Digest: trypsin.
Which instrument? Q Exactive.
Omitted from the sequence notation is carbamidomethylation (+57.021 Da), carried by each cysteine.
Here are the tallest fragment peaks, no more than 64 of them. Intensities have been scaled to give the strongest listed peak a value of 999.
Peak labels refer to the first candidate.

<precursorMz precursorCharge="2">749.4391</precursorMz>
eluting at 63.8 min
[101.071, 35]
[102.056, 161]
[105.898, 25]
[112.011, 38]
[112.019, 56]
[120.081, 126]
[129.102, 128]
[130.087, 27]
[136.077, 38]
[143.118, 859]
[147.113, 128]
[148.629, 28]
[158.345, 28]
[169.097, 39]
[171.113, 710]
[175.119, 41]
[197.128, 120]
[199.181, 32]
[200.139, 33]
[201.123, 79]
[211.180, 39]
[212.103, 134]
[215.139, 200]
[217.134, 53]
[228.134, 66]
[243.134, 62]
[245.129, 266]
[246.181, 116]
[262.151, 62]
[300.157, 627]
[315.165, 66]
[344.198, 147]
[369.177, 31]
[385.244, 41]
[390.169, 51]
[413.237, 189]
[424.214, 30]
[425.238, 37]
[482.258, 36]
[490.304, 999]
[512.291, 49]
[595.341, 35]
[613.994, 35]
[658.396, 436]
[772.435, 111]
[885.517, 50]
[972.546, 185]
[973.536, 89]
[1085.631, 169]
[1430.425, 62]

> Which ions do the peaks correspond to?
147.113: y1, 246.181: y2, 490.304: y4, 658.396: y6, 772.435: y7, 885.517: y8, 972.546: y9, 1085.631: y10, 171.113: b2, 300.157: b3, 413.237: b4, 129.102: y1-H2O, 130.087: y1-NH3, 595.341: b6-H2O, 143.118: a2, 385.244: a4, 169.097: int PA, 200.139: int IN-CO, 201.123: int LS, 212.103: int NP, 215.139: int IE-CO, 217.134: int PF-CO, 228.134: int IN, 243.134: int IE, 245.129: int PF, 315.165: int SIN, 344.198: int PFV, 102.056: imm(E), 120.081: imm(F)

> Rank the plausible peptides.
1. GIEILSINPAPFVK (very strong)